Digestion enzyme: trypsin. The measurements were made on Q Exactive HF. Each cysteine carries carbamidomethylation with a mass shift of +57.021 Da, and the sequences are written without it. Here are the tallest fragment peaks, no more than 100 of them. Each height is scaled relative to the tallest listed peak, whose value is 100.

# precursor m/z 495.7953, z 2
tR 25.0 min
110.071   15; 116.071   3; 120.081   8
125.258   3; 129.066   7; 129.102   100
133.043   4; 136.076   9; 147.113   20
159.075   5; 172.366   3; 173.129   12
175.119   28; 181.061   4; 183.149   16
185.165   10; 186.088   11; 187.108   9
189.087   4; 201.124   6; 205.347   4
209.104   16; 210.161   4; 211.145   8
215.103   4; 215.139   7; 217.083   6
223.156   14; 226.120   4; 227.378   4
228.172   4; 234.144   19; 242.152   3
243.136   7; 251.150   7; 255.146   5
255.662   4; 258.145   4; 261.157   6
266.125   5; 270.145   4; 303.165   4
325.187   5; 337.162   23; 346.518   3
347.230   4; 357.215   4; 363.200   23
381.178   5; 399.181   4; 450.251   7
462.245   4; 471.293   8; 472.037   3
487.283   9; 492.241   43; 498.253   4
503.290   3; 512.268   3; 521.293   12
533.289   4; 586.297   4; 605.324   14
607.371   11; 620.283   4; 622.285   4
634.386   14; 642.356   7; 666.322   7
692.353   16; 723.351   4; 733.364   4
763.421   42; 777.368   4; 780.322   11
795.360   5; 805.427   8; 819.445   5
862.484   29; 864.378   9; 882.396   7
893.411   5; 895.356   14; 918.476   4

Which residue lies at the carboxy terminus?
K, lysine.

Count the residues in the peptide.
Length: 9 residues.

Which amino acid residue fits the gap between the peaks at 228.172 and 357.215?
Observed 129.043, residue mass 129.043, matched to glutamate (E).

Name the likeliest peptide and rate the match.
KVEISSLSK, confident

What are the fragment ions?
{"y(1)-H2O": 129.102, "y(1)": 147.113, "b(2)-H2O": 210.161, "b(2)-NH3": 211.145, "b(2)": 228.172, "y(2)": 234.144, "y(3)": 347.230, "b(3)": 357.215, "prec-NH3²⁺": 487.283, "y(5)-H2O": 503.290, "y(5)": 521.293, "y(6)": 634.386, "y(7)": 763.421, "y(8)": 862.484}